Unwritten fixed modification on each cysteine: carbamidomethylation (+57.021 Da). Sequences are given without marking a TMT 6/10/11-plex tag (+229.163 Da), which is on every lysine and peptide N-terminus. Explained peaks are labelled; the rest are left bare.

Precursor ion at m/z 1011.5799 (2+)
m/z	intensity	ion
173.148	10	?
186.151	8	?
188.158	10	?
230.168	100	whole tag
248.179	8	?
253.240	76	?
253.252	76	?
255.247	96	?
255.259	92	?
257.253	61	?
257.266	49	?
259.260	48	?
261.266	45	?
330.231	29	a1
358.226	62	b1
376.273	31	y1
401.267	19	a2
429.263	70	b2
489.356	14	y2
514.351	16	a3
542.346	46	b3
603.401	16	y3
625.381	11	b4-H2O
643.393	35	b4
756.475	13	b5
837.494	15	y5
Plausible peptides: {"QAITLSEGGVSFNLK": 0.99}
PTMs: only the fixed ones; Formula: C85[13C]8H154N20[15N]2O27; Monoisotopic mass: 2021.1563 Da; Mass error: -5.5 ppm; Backbone bonds with an ion: 9 of 14; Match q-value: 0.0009; Species: Mytilus galloprovincialis; Precursor neutral mass: 2021.145 Da

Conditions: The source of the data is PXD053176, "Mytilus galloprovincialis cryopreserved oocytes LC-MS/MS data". The biological source of the sample is Mytilus galloprovincialis. Sample details: material: oocytes; multiplexed conditions: seawater control, DMSO 1.5 M, ethylene glycol 1.5 M, each cryoprotectant with flash freezing or monitored slow freezing; fraction: 7. Cleavage enzyme: trypsin. Measured on LTQ Orbitrap Elite.